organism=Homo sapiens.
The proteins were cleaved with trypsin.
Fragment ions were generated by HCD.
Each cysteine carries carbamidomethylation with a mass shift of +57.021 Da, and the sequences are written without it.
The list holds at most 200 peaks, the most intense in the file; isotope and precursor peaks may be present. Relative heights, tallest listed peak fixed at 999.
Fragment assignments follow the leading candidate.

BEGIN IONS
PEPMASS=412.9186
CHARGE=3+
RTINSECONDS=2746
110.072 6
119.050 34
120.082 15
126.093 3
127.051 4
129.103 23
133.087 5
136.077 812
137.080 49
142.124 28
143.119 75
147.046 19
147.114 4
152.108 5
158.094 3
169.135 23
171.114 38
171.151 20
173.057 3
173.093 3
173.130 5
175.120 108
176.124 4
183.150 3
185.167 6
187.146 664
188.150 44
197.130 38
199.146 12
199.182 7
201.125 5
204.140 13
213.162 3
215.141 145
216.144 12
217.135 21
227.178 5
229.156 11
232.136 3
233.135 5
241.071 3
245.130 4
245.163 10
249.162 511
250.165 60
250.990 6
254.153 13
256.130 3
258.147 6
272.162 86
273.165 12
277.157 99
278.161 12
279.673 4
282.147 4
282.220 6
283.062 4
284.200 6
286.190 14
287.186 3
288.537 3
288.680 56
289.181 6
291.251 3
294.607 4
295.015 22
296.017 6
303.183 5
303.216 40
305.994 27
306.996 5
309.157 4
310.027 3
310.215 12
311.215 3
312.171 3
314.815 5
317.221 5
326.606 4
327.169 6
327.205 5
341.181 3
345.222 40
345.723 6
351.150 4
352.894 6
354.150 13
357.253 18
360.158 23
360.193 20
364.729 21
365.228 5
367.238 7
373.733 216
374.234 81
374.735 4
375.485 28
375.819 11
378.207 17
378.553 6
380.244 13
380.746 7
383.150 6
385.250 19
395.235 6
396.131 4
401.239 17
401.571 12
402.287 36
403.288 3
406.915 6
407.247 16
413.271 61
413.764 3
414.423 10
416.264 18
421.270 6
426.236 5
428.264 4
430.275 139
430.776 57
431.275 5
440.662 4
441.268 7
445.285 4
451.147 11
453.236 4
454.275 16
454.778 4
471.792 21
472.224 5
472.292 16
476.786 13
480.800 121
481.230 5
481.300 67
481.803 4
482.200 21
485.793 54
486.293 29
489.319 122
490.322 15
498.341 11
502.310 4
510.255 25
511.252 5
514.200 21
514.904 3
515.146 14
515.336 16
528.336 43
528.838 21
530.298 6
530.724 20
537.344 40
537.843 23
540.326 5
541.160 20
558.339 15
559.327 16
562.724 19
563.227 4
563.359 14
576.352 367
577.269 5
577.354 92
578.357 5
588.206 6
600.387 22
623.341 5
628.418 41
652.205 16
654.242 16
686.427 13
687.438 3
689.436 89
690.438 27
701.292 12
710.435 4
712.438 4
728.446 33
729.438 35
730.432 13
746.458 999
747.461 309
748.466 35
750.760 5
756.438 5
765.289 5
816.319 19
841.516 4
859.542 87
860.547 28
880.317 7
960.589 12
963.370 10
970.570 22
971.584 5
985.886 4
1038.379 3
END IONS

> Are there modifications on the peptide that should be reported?
None.

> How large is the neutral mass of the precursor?
(m/z − 1.00728) × 3 = 1235.734 Da.

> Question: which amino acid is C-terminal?
Arginine [R].

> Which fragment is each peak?
175.120 -> y1, 303.216 -> y2, 402.287 -> y3, 489.319 -> y4, 245.163 -> y4^2+, 576.352 -> y5, 288.680 -> y5^2+, 689.436 -> y6, 345.222 -> y6^2+, 746.458 -> y7, 373.733 -> y7^2+, 859.542 -> y8, 430.275 -> y8^2+, 287.186 -> y8^3+, 960.589 -> y9, 480.800 -> y9^2+, 537.344 -> y10^2+, 277.157 -> b2, 378.207 -> b3, 158.094 -> y1-NH3, 286.190 -> y2-NH3, 558.339 -> y5-H2O, 559.327 -> y5-NH3, 279.673 -> y5-H2O^2+, 728.446 -> y7-H2O, 729.438 -> y7-NH3, 364.729 -> y7-H2O^2+, 421.270 -> y8-H2O^2+, 471.792 -> y9-H2O^2+, 528.336 -> y10-H2O^2+, 360.193 -> b3-H2O, 530.298 -> b5-H2O, 249.162 -> a2, 406.915 -> precursor-H2O^3+, 407.247 -> precursor-NH3^3+, 143.119 -> IG-CO internal, 171.114 -> IG internal, 173.130 -> LS-CO internal, 187.146 -> LT-CO internal, 197.130 -> LT-H2O internal, 201.125 -> LS internal, 215.141 -> LT internal, 254.153 -> TIG-H2O internal, 258.147 -> GLS internal, 272.162 -> TIG internal, 284.200 -> IGL internal, 385.250 -> LTIG internal, 136.077 -> Imm-Y, 137.080 -> Imm-Y M+1, 176.124 -> y1 M+1, 188.150 -> LT-CO internal M+1, 216.144 -> LT internal M+1, 250.165 -> a2 M+1, 273.165 -> TIG internal M+1, 278.161 -> b2 M+1, 289.181 -> y5^2+ M+1, 345.723 -> y6^2+ M+1, 365.228 -> y7-H2O^2+ M+1, 374.234 -> y7^2+ M+1, 374.735 -> y7^2+ M+2, 403.288 -> y3 M+1, 430.776 -> y8^2+ M+1, 431.275 -> y8^2+ M+2, 472.292 -> y9-H2O^2+ M+1, 481.300 -> y9^2+ M+1, 481.803 -> y9^2+ M+2, 490.322 -> y4 M+1, 528.838 -> y10-H2O^2+ M+1, 537.843 -> y10^2+ M+1, 577.354 -> y5 M+1, 578.357 -> y5 M+2, 690.438 -> y6 M+1, 747.461 -> y7 M+1, 748.466 -> y7 M+2, 860.547 -> y8 M+1

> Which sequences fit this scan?
YLTIGLSSVKR
Est. probability: 99%